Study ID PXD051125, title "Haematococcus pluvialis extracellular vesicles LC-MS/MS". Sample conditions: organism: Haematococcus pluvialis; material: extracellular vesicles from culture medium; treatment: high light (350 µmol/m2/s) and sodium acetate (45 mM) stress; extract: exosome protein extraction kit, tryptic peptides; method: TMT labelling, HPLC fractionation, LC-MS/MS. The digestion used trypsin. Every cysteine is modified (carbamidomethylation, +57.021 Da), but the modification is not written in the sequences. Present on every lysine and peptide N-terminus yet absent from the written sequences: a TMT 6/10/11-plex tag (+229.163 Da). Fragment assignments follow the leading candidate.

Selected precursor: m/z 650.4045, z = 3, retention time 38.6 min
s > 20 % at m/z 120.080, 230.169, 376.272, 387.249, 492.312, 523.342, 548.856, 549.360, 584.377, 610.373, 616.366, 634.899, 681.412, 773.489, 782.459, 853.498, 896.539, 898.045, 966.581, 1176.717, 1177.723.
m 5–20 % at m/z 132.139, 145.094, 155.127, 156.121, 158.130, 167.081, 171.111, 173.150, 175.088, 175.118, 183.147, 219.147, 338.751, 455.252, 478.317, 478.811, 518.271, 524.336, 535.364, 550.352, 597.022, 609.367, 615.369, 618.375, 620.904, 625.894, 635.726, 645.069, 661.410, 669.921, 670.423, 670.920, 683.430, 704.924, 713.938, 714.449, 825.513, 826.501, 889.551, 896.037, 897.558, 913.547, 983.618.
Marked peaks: 120.08: imm. F, 230.17: cleaved tag, 376.27: y1, 387.25: b3(2+), 492.31: b5(2+), 523.34: y2, 548.86: b6(2+), 549.36: b6(2+) M+1, 584.38: b7(2+), 610.37: y3, 625.89: b8-H2O(2+), 634.90: b8(2+), 661.41: b9-H2O(2+), 670.42: b9(2+), 670.92: b9(2+) M+1, 681.41: y4, 683.43: int(KDPL), 704.92: b10-H2O(2+), 713.94: b10(2+), 773.49: b3, 782.46: y5, 853.50: y6, 966.58: y7, 983.62: b5, 1176.72: y9, 1177.72: y9 M+1
Sequence: AKDPLLATASFK
Match probability: 99%
Close rivals: none found
Modified residues: only the fixed ones; Calculated monoisotopic mass: 1948.1966 Da; Mass error: -2.5 ppm; Intensity explained: 67%; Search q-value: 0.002; Cleavage: one end was not made by the enzyme